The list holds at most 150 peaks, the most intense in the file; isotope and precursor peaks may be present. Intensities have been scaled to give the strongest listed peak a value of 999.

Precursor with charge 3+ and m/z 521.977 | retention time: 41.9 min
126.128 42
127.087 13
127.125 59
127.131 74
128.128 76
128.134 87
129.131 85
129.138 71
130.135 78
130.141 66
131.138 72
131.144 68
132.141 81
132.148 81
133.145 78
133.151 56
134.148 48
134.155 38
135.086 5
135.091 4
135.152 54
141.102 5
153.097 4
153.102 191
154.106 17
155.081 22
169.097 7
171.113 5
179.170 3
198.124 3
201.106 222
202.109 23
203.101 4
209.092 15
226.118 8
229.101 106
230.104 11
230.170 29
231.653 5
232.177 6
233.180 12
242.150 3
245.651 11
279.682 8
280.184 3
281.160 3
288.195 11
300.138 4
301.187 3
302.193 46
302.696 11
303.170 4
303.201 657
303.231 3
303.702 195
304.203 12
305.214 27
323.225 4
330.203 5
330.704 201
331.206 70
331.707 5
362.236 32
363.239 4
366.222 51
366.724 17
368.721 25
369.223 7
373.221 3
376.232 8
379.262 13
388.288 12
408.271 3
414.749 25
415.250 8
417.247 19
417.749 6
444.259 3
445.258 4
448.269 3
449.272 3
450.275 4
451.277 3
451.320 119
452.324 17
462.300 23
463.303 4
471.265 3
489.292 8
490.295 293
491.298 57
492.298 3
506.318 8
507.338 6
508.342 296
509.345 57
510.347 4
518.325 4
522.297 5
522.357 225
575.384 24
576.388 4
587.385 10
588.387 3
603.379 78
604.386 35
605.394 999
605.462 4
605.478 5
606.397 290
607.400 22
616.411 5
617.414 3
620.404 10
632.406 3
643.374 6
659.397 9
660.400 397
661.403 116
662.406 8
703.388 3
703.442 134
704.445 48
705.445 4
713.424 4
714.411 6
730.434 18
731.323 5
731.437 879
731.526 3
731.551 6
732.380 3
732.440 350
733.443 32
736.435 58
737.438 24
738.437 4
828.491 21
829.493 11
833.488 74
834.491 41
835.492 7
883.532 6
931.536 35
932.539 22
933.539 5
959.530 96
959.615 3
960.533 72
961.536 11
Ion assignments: 451.32 y1 +K[+304.2071]; 508.34 y2 +G; 605.39 y3 +P; 303.20 y3++; 736.44 y4 +M; 368.72 y4++; 833.49 y5 +P; 417.25 y5++; 362.24 b1 +[+304.2071]-G; 490.30 b2 +Q; 603.38 b3 +I; 660.40 b4 +G; 731.44 b5 +A; 828.49 b6 +P; 959.53 b7 +M; 587.39 y3-H2O; 643.37 b4-NH3; 713.42 b5-H2O; 714.41 b5-NH3; 462.30 a2; 575.38 a3; 632.41 a4; 703.44 a5; 931.54 a7; 127.09 int. PG-CO; 141.10 int. AP-CO; 155.08 int. PG; 169.10 int. AP; 171.11 int. IG; 201.11 int. PM-CO; 226.12 int. GAP; 229.10 int. PM; 242.15 int. QI; 300.14 int. APM; 305.21 tag ion; 126.13 tag reporter; 127.13 tag reporter; 127.13 tag reporter; 128.13 tag reporter; 128.13 tag reporter; 129.13 tag reporter; 129.14 tag reporter; 130.14 tag reporter; 130.14 tag reporter; 131.14 tag reporter; 131.14 tag reporter; 132.14 tag reporter; 132.15 tag reporter; 133.15 tag reporter; 133.15 tag reporter; 134.15 tag reporter; 134.16 tag reporter; 135.15 tag reporter; 202.11 int. PM-CO M+1; 230.10 int. PM M+1; 303.70 y3++ M+1; 304.20 y3++ M+2; 363.24 b1 M+1; 369.22 y4++ M+1; 417.75 y5++ M+1; 452.32 y1 M+1; 463.30 a2 M+1; 491.30 b2 M+1; 492.30 b2 M+2; 509.35 y2 M+1; 510.35 y2 M+2; 576.39 a3 M+1; 588.39 y3-H2O M+1; 604.39 b3 M+1; 606.40 y3 M+1; 607.40 y3 M+2; 661.40 b4 M+1; 662.41 b4 M+2; 704.45 a5 M+1; 705.45 a5 M+2; 737.44 y4 M+1; 738.44 y4 M+2; 829.49 b6 M+1; 834.49 y5 M+1; 835.49 y5 M+2; 932.54 a7 M+1; 933.54 a7 M+2; 960.53 b7 M+1; 961.54 b7 M+2
Leading candidate: [+304.2071]-GQIGAPMPGK[+304.2071]
Reliability: 99%
Chemical formula: C57[13C]14H120N14[15N]4O18S; Cleavages seen: 9 of 9; Measured neutral mass: 1562.909 Da

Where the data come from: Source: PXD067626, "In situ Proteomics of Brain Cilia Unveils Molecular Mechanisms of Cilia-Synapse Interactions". This one is from Mus musculus. Sample details: extract: streptavidin-enriched biotinylated proteins; fraction: fraction 9. The proteins had been digested by trypsin. Fragmentation method: HCD.